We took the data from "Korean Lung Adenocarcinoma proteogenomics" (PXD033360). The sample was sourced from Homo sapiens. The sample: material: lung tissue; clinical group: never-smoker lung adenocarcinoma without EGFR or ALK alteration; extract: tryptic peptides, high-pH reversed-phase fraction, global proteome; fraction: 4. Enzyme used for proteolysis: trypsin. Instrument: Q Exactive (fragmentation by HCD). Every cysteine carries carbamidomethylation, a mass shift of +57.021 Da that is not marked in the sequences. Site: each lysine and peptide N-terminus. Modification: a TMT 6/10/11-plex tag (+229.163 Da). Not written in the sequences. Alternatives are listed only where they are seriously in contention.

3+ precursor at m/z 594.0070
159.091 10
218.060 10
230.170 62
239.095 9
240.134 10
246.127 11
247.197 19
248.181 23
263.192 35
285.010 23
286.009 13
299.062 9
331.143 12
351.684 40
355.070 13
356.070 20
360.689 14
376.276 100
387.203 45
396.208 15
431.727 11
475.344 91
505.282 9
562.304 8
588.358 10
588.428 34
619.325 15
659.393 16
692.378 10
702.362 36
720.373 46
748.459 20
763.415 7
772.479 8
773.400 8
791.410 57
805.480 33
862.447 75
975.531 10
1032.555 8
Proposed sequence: STSGGTAALGCLVK - near certain
PTMs: only the fixed ones
Molecular formula: C70[13C]8H136N18[15N]2O24S
Monoisotopic mass: 1778.9966 Da
Mass error: +1.4 ppm
Intensity explained: 65%
Cleavages seen: 11 of 13
Order not fixed by the main ion series: S1-S3
Fragment assignments: 218.060 internal-GC, 230.170 whole tag, 331.143 internal-LGC, 376.276 y1, 475.344 y2, 505.282 b3, 562.304 b4, 588.428 y3, 619.325 b5, 692.378 a6, 702.362 b6-H2O, 720.373 b6, 748.459 y4, 763.415 a7, 773.400 b7-H2O, 791.410 b7, 805.480 y5, 862.447 b8, 975.531 b9, 1032.555 b10